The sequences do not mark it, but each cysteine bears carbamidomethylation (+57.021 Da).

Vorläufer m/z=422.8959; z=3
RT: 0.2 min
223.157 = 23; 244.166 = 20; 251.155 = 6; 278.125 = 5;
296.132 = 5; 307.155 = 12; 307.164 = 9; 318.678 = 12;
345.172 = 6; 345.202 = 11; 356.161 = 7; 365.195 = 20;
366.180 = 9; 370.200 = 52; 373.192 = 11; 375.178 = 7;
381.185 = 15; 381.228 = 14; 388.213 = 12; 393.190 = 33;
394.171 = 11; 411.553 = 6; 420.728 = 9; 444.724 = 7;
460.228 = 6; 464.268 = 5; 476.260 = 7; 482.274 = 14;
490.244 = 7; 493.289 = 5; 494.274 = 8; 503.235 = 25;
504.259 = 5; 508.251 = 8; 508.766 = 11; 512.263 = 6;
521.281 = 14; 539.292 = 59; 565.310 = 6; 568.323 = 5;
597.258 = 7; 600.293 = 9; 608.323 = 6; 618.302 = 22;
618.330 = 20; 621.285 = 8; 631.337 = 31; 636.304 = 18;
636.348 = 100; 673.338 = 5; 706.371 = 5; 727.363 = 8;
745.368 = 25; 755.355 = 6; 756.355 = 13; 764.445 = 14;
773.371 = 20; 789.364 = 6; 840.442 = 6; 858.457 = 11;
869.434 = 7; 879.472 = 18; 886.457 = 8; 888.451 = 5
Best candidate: HIHDKPGTHPK
How sure: 99%
Modified residues: none; Share of listed intensity explained: 62%; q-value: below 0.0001; Neutral mass: 1265.666 Da; Stretches of unproven order: P10-K11
Fragment assignments: {"244.17": "y2", "381.23": "y3", "482.27": "y4", "539.29": "y5", "636.35": "y6", "318.68": "y6²⁺", "764.45": "y7", "879.47": "y8", "508.77": "y9²⁺", "565.31": "y10²⁺", "251.16": "b2", "388.21": "b3", "503.24": "b4", "631.34": "b5", "886.46": "b8", "512.26": "b9²⁺", "464.27": "y4-H2O", "521.28": "y5-H2O", "618.33": "y6-H2O", "370.20": "b3-H2O", "307.16": "b5-H2O²⁺", "869.43": "b8-NH3", "223.16": "a2", "858.46": "a8", "366.18": "internal IHD", "393.19": "internal PGTH", "490.24": "internal PGTHP", "494.27": "internal IHDK"}

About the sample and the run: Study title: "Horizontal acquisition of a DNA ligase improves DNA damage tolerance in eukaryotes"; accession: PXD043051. The biological material was derived from Adineta vaga. Sample conditions: material: whole animal soluble protein extract. Digested with trypsin. Acquisition instrument: timsTOF Pro.